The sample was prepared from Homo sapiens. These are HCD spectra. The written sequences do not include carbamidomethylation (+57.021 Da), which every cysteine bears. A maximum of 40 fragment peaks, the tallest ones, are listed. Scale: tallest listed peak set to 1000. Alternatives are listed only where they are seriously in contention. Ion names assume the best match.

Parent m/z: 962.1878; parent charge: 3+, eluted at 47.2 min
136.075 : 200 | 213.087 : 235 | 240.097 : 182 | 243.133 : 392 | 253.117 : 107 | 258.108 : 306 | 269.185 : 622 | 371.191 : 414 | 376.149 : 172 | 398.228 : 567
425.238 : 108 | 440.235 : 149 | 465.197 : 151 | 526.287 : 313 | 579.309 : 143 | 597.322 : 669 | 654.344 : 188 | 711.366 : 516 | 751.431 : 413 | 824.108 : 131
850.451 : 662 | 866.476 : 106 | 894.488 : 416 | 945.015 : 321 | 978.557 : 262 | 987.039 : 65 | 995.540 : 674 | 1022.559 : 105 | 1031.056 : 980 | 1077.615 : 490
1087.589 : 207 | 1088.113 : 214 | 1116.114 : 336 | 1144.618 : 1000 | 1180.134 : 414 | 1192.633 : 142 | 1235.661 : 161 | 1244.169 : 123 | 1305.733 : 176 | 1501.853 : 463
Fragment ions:
y22(2+): 1144.62
y19(2+): 1031.06
y18(2+): 995.54
b5: 597.32
y7: 850.45
b2: 269.19
b3: 398.23
b7: 711.37
y9: 1077.62
y13: 1501.85
y16(2+): 894.49
y23(2+): 1180.13
int IEQ: 371.19
y13(2+): 751.43
int IE: 243.13
y21(2+): 1116.11
y17(2+): 945.02
b4: 526.29
int EQ: 258.11
y8: 978.56
y20(2+): 1087.59
b6: 654.34
int EQ-H2O: 240.10
y11: 1305.73
y24-NH3(2+): 1235.66
y3: 440.24
b5-H2O: 579.31
y10: 1192.63
y24(2+): 1244.17
int PVLD: 425.24
y19-NH3(2+): 1022.56
y18-NH3(2+): 987.04
Proposed sequence: [Acetyl]-IIEQAGGLATTGTQPVLDVKPEAIHQR [near certain]
PTMs: acetylation on the N-terminus; Calculated monoisotopic mass: 2883.5454 Da; Precursor error: -1.3 ppm; Intensity explained: 90%; Bonds covered: 17 of 26; Protein match: Fructose-1,6-bisphosphatase isozyme 2 (FBP2, O00757); Protein positions: 288-314; Residues the ladder does not order: I1-I2, G12-Q14, P15-V16, P21-I24, H25-R27